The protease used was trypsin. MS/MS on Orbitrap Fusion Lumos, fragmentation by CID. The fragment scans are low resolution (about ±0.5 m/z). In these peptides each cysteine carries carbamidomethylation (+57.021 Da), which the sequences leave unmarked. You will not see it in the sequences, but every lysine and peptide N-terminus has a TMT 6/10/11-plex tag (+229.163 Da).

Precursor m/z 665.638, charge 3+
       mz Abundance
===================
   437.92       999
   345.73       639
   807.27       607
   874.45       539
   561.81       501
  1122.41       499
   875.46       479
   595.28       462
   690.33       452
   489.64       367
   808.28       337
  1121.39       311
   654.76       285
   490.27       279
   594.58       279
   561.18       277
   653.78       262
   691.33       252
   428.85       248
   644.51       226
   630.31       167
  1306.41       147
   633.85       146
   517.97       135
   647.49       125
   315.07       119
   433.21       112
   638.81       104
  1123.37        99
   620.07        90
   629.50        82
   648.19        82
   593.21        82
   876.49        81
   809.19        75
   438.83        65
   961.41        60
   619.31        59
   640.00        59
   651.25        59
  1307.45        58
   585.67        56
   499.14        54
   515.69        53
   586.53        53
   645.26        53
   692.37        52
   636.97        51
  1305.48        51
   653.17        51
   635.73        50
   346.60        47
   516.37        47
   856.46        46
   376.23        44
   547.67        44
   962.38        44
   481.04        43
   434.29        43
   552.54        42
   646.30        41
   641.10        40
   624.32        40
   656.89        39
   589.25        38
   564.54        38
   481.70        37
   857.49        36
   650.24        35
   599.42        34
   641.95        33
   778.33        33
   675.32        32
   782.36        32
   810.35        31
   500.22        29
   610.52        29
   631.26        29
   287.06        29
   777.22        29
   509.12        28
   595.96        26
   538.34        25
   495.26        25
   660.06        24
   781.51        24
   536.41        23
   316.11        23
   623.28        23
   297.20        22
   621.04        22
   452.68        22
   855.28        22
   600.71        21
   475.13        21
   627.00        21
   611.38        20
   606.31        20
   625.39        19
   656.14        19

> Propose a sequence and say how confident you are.
CQECPGCPSPCGK (confident)

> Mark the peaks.
437.92: y6(2+), 345.73: y4(2+), 807.27: b4, 874.45: y6, 595.28: y9(2+), 690.33: y4, 808.28: b4+i, 1121.39: b7, 490.27: a2, 561.18: b7(2+), 691.33: y4+i, 428.85: y6-H2O(2+), 644.51: b9-H2O(2+), 630.31: b3-NH3, 517.97: y7(2+), 433.21: y2, 593.21: y3, 961.41: b6, 619.31: a3, 1305.48: b9, 856.46: y6-H2O, 376.23: y1, 962.38: b6+i, 434.29: y2+i, 631.26: b3-NH3+i

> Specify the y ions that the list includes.
y1, y2, y3, y4, y6, y7 and y9.

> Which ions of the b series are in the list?
b4, b6, b7 and b9.

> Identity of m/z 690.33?
The signal at m/z 690.33 is annotated y4: the last 4 residues (PCGK), charge 1+.